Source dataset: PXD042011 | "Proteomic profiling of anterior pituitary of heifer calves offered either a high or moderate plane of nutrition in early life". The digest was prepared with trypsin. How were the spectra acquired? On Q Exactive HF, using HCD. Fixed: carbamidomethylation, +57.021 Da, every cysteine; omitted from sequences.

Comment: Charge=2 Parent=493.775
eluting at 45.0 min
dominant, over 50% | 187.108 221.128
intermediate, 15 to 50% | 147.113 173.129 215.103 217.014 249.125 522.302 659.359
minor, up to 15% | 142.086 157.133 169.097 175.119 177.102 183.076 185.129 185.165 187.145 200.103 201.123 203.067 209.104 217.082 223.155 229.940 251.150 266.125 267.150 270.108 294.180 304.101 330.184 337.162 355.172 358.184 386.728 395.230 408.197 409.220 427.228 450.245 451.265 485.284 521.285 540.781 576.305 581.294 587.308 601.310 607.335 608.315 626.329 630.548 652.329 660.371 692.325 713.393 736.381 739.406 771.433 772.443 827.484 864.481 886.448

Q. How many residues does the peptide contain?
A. It contains 8 residues.

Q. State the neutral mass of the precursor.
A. Subtract 1.00728 from the m/z and multiply the result by 2: 985.535 Da.

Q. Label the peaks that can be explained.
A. y_1 at 175.119, y_3 at 451.265, y_4 at 522.302, y_5 at 659.359, y_5^2+ at 330.184, y_6 at 772.443, y_6^2+ at 386.728, b_2 at 215.103, a_2 at 187.108

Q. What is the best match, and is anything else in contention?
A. DVLHAYLR
Reliability: very strong
Alternatives: none
Likely interfering peptide: AQHLHQLAADTFK (3+), giving y_1 at 147.113, b_2 at 200.103, y_2 at 294.180, b_3 at 337.162, y_3 at 395.230, b_4 at 450.245, y_5 at 581.294, y_6 at 652.329